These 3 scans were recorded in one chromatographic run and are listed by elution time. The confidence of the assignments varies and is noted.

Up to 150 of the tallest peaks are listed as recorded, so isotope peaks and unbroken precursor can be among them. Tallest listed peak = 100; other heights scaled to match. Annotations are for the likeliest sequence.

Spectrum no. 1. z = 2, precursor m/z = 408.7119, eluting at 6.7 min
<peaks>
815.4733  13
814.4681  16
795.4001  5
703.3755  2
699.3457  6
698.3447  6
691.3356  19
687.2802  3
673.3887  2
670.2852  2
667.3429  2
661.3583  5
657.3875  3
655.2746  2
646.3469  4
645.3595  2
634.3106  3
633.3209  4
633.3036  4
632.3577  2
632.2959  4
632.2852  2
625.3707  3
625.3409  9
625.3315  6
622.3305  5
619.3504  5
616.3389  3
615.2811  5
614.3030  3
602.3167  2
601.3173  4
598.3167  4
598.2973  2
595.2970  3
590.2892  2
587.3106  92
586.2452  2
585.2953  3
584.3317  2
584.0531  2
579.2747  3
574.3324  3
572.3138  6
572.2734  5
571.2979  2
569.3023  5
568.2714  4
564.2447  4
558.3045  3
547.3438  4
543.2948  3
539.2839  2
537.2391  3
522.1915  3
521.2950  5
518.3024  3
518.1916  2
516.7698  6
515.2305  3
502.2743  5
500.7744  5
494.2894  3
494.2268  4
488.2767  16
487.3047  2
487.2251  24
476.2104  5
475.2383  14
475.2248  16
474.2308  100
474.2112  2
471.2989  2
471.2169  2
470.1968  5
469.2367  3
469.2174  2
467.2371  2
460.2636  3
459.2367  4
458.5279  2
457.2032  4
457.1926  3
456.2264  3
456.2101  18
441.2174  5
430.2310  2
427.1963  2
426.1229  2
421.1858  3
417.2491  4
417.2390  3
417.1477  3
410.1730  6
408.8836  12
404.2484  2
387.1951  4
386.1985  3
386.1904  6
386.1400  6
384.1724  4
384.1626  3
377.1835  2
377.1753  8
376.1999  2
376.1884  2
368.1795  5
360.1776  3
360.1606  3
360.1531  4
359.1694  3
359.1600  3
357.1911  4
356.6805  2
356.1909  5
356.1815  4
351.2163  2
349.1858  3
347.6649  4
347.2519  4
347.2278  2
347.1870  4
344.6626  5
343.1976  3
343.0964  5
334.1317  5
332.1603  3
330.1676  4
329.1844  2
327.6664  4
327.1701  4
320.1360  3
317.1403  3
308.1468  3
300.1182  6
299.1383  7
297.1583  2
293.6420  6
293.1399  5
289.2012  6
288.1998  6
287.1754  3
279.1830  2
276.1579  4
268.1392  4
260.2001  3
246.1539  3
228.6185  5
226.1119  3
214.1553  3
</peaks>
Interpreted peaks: none made
What it could be: none found

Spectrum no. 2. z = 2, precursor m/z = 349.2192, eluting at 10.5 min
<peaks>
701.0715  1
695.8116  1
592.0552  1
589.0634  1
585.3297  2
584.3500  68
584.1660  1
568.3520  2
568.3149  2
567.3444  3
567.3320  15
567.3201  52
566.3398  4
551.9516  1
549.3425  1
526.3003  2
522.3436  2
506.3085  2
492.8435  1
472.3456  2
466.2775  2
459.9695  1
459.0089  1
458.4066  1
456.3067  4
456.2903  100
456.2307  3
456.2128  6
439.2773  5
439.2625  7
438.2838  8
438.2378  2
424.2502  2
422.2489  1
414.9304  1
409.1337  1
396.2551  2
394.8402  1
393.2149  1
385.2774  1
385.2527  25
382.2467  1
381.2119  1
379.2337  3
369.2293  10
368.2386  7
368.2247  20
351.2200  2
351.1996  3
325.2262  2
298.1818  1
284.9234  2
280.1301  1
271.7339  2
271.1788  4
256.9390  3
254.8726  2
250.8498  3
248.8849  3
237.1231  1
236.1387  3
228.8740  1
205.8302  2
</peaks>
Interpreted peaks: none made
What it could be: no confident match

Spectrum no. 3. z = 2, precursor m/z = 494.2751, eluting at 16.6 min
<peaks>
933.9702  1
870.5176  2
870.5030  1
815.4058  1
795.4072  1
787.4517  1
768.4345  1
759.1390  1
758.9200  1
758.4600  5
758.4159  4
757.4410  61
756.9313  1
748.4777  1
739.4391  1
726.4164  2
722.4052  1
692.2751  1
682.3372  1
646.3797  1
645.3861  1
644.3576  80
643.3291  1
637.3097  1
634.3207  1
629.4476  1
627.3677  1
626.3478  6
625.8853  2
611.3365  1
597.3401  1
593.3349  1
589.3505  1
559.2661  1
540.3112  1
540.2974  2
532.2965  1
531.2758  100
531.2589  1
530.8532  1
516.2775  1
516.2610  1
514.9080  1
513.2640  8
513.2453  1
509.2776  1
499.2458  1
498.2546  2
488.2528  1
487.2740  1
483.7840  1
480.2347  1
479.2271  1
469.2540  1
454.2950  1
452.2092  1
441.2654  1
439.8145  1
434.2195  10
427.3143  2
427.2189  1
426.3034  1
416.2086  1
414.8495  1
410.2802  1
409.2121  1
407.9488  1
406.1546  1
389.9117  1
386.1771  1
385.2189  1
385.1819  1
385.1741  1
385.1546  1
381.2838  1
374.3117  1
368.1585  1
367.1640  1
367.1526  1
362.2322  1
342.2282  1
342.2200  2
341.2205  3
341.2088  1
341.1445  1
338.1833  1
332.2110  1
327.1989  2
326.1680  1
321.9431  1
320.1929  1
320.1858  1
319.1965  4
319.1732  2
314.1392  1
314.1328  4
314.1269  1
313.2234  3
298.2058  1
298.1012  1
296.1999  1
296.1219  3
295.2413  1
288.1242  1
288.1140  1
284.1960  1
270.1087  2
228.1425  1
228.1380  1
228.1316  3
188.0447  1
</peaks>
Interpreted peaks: none made
What it could be: unknown
Seems to contain ions of: GGIIIPDTAK [z=2] - y3 319.1965, b4 341.2205, y5 531.2758, y6 644.3576, y7 757.4410

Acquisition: Sample from Caulobacter vibrioides. Sample details: material: whole cells (total protein fraction). Proteolysis was carried out with trypsin. Instrument used: timsTOF Pro.